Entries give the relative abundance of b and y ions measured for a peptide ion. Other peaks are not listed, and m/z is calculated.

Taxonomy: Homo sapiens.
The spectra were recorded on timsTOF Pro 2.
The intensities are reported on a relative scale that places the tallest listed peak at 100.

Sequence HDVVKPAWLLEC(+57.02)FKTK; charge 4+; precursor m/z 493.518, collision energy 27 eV
352.162 88 b3
406.702 91 y6(2+)
451.230 25 b4
467.251 78 b8(2+)
519.786 63 y8(2+)
523.324 100 y4
523.793 67 b9(2+)
579.325 68 b5
648.344 54 y10(2+)
683.354 91 y5
812.397 38 y6
925.481 39 y7
1038.565 7 y8

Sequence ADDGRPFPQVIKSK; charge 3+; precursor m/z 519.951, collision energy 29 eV
234.145 28 y2
258.114 32 b5(2+)
359.120 9 b4
362.240 23 y3
400.255 70 y7(2+)
428.701 25 b8(2+)
475.324 34 y4
492.730 37 b9(2+)
515.221 12 b5
522.316 26 y9(2+)
542.265 48 b10(2+)
574.392 47 y5
612.274 20 b6
628.877 43 y11(2+)
686.391 72 y12(2+)
702.451 36 y6
743.904 100 y13(2+)
759.342 88 b7
799.504 29 y7
946.572 26 y8
984.453 24 b9
1043.625 5 y9

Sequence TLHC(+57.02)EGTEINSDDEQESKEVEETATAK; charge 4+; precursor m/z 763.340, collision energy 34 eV
390.235 81 y4
464.695 70 b8(2+)
491.282 72 y5
512.229 44 b4
578.259 63 b10(2+)
596.806 64 y11(2+)
620.325 72 y6
641.271 65 b5
661.328 100 y12(2+)
698.293 76 b6
725.357 100 y13(2+)
736.802 56 b13(2+)
749.368 61 y7
789.878 77 y14(2+)
799.340 60 b7
801.323 40 b14(2+)
847.392 90 y15(2+)
904.905 69 y16(2+)
928.383 46 b8
948.421 71 y17(2+)
977.479 38 y9
1005.443 81 y18(2+)
1041.467 51 b9
1061.985 67 y19(2+)
1105.573 92 y10

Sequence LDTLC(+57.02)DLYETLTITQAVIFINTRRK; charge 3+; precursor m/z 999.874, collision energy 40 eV
229.118 44 b2
330.166 48 b3
443.250 100 b4
467.783 30 y7(2+)
524.325 3 y8(2+)
603.281 81 b5
609.378 86 y10(2+)
718.308 48 b6
723.931 28 y12(2+)
780.473 48 y13(2+)
830.996 75 y14(2+)
831.392 54 b7
887.539 38 y15(2+)
938.062 62 y16(2+)
994.455 30 b8
1002.584 46 y17(2+)
1084.115 59 y18(2+)
1123.498 24 b9
1140.657 51 y19(2+)
1198.171 89 y20(2+)
1224.545 22 b10
1278.186 58 y21(2+)
1334.728 46 y22(2+)
1385.252 25 y23(2+)

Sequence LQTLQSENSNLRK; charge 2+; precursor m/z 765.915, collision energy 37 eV
343.198 100 b3
456.282 70 b4
617.373 75 y5
731.416 48 y6
800.415 74 b7
947.490 55 y8
1075.549 54 y9
1115.533 47 b10
1188.633 77 y10
1289.681 20 y11

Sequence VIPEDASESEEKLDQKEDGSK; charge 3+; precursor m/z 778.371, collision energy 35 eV
291.166 20 y3
535.236 37 y5
554.282 24 b5
638.823 39 y11(2+)
663.331 21 y6
703.344 35 y12(2+)
746.860 28 y13(2+)
791.389 24 y7
811.381 26 y14(2+)
890.416 32 y16(2+)
906.416 34 y8
947.929 29 y17(2+)
1012.451 39 y18(2+)
1060.977 100 y19(2+)
1147.595 23 y10
1276.638 25 y11